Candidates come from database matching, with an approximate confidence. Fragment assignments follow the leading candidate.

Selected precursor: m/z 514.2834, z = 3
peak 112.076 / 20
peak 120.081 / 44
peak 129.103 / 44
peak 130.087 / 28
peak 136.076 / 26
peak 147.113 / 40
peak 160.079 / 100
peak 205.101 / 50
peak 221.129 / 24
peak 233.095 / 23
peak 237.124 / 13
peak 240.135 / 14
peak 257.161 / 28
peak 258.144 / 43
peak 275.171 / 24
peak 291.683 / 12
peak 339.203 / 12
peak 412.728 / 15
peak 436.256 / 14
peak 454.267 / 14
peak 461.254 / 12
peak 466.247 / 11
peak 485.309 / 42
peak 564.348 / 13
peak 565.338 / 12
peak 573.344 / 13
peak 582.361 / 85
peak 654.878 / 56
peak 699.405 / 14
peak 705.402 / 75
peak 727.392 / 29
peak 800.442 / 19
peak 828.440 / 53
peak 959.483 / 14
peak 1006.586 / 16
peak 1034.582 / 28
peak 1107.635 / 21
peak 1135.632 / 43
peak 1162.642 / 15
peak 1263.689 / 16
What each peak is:
147.113 y1+ +K
275.171 y2+ +Q
485.309 y4+ +PL
582.361 y5+ +P
291.683 y5++
573.344 y9++
654.878 y10++ +Y
705.402 y11++ +T
233.095 b2+ +MT
959.483 b7+
129.103 y1-H2O+
130.087 y1-NH3+
257.161 y2-H2O+
258.144 y2-NH3+
565.338 y5-NH3+
205.101 a2+
339.203 internal PLQ
436.256 internal PPLQ
120.081 immonium F
136.076 immonium Y
Assignment: MTYLRFFPPLQK (prob. 99%)
Elemental formula: C75H113N17O16S; Bonds covered: 7 of 11; Protein: Zinc finger MYM-type protein 4 (ZMYM4, Q5VZL5); Residues: 1420-1431; Observed mass: 1539.828 Da

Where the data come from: The material is from Homo sapiens. Sample conditions: strain: U2OS; treatment: untreated; time: 0 h; extract: His10-SUMO-2 conjugate purification (denaturing). The digest was prepared with trypsin. Fragmentation technique: HCD.